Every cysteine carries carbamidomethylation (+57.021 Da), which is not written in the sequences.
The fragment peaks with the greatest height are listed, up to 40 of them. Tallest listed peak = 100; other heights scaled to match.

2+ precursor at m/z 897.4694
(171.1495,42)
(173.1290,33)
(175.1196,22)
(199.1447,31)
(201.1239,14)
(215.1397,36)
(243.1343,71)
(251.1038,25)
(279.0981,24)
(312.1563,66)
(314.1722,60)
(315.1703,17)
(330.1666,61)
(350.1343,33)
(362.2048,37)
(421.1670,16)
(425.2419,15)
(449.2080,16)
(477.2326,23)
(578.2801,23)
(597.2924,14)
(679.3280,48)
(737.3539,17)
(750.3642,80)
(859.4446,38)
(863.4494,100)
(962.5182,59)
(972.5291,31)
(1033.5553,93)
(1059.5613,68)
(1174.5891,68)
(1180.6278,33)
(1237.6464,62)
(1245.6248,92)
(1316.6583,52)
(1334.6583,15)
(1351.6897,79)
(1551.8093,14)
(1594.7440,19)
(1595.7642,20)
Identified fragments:
362.2048: y4
477.2326: y5
578.2801: y6
679.3280: y7
750.3642: y8
863.4494: y9
962.5182: y10
1033.5553: y11
1180.6278: y12
1237.6464: y13
1351.6897: y14
1551.8093: y16
243.1343: b2
330.1666: b3
201.1239: y2-NH3
1334.6583: y14-NH3
312.1563: b3-H2O
425.2419: b4-H2O
597.2924: b6-NH3
215.1397: a2
Best hit: LESINGFAVLATTDGSAK
Reliability: 0.99
PTMs: none
Formula: C78H128N20O28
Error: +2.0 ppm
Share of listed intensity explained: 57%
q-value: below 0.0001

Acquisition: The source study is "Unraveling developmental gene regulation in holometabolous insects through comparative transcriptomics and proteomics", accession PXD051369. The sample was taken from Bombyx mori. Recorded for this sample: material: whole animal; time: pupa, day 3 post-pupation; stage: pupa. For digestion, trypsin was used. Tandem mass spectra were obtained on Orbitrap Exploris 480 by means of HCD fragmentation.